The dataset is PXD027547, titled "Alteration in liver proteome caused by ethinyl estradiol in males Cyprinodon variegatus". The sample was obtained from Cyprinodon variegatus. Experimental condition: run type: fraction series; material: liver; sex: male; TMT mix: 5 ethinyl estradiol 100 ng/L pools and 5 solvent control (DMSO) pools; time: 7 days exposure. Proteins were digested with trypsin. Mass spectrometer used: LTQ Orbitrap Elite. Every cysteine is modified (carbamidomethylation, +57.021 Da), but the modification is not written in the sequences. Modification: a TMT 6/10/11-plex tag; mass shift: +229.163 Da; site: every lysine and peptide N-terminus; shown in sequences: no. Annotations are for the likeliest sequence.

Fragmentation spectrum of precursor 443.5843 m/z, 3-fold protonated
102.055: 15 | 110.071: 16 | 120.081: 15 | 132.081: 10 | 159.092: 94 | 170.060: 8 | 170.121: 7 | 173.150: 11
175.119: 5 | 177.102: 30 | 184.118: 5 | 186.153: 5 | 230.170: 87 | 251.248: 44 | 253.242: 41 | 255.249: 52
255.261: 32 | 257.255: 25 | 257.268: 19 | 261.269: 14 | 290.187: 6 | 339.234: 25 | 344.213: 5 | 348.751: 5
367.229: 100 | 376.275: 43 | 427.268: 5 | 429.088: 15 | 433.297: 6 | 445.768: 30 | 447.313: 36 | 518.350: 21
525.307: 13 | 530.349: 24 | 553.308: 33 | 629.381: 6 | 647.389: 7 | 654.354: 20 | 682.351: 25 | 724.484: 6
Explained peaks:
mz,ion
376.28,y_1 +K
447.31,y_2 +A
518.35,y_3 +A
647.39,y_4 +E
367.23,b_1 +H
184.12,b_1^2
553.31,b_2 +W
682.35,b_3 +E
629.38,y_4-18
339.23,a_1
654.35,a_3
102.06,imm. E
110.07,imm. H
159.09,imm. W
230.17,tag ion
First choice: HWEEAAK (0.99)
Elemental formula: C55[13C]8H95N13[15N]2O16
Precursor error: +1.5 ppm
Matched intensity: 55%
From protein: ST13 Hsp70 interacting protein (A0A3Q2E096)
Observed mass: 1327.731 Da